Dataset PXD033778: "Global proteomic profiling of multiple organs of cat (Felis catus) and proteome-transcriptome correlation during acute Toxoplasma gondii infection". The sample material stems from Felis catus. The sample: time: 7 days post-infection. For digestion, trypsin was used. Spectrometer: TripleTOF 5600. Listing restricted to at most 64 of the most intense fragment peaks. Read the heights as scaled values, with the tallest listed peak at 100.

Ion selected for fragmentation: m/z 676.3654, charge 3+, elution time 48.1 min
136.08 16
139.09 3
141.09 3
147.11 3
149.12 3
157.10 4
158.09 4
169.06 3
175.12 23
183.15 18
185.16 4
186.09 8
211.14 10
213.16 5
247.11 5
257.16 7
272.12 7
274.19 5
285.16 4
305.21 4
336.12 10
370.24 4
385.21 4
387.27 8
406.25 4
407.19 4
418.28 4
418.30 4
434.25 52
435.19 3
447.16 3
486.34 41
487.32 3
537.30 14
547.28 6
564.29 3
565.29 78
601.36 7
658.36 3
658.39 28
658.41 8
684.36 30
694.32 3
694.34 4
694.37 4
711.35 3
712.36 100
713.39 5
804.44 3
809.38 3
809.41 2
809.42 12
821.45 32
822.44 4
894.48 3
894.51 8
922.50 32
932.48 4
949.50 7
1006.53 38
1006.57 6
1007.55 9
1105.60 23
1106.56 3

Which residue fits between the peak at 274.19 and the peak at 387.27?
The distance between the peaks is 113.08, which fits the residue mass of leucine or isoleucine (L/I), 113.08.

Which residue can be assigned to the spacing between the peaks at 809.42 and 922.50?
The residue matching the gap of 113.08 is leucine or isoleucine (L/I), residue mass 113.08.

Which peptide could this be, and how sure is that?
[+304.2054]-EMFPIVGQYGDVLVR
Conf.: very high
Could also be: none

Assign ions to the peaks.
136.08: imm Y
157.10: VG internal
158.09: y1-NH3
175.12: y1
183.15: PI-CO internal
185.16: IV-CO internal
186.09: GQ internal
211.14: PI internal
213.16: IV internal
257.16: y2-NH3
272.12: GDV internal
274.19: y2
285.16: VGQ internal
336.12: YGD internal
370.24: y3-NH3
385.21: GDVL internal
387.27: y3
406.25: a1
434.25: b1
435.19: YGDV internal
486.34: y4
537.30: a2
547.28: b2-H2O
565.29: b2
601.36: y5
658.36: y12++
658.39: y6
684.36: a3
694.34: b3-H2O
712.36: b3
804.44: y7-NH3
809.42: b4
821.45: y7
894.51: a5
922.50: b5
932.48: y8-NH3
949.50: y8
1006.53: y9
1105.60: y10

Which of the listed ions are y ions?
y1, y2, y3, y4, y5, y6, y7, y8, y9, y10 and y12.

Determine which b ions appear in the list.
b1, b2, b3, b4 and b5.